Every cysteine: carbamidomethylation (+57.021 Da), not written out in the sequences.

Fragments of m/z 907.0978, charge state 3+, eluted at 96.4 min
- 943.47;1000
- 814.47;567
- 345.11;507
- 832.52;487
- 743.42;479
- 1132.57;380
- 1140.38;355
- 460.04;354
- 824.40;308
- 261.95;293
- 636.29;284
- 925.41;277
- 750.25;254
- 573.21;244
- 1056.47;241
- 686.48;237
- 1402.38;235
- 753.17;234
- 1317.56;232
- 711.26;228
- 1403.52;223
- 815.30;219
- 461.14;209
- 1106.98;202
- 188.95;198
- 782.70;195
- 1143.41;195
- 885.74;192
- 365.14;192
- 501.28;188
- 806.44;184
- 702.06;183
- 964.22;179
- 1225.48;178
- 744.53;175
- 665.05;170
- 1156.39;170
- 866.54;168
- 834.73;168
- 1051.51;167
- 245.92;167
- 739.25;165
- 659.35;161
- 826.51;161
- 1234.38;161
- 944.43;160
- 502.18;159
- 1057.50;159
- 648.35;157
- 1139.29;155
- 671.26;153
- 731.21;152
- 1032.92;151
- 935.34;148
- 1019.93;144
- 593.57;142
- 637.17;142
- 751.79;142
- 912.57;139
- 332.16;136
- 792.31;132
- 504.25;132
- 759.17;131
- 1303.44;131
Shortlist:
1. GMGFDAFREEYVNM[Oxidation]IEAGIIDPTK	99%
Modified residues: oxidation on M14 | Calculated monoisotopic mass: 2718.2669 Da | Error: +1.7 ppm | Cleavages seen: 13 of 23 | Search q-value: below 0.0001 | Measured neutral mass: 2718.272 Da
Marked peaks: [(188.95, "b2"), (245.92, "b3"), (345.11, "y3"), (460.04, "y4"), (573.21, "y5"), (659.35, "y12^2"), (702.06, "b12^2"), (743.42, "y7"), (744.53, "y7 M+1"), (814.47, "y8"), (815.30, "y8 M+1"), (832.52, "b14^2"), (925.41, "y9-18"), (943.47, "y9"), (944.43, "y9 M+1"), (1056.47, "y10"), (1057.50, "y10 M+1"), (1106.98, "y19^2"), (1140.38, "b10"), (1303.44, "b11"), (1317.56, "y12"), (1402.38, "b12"), (1403.52, "b12 M+1")]

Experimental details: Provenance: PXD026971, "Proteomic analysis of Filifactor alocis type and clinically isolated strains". Taxon: Filifactor alocis. The sample: material: cells; medium: fastidious anaerobe agar; time: 3 days; extract: tryptic digest (PreOmics iST). The protein sample was treated with trypsin for digestion. Acquisition details: instrument Orbitrap Fusion, fragmentation HCD. Fragment tolerance: 0.5 m/z.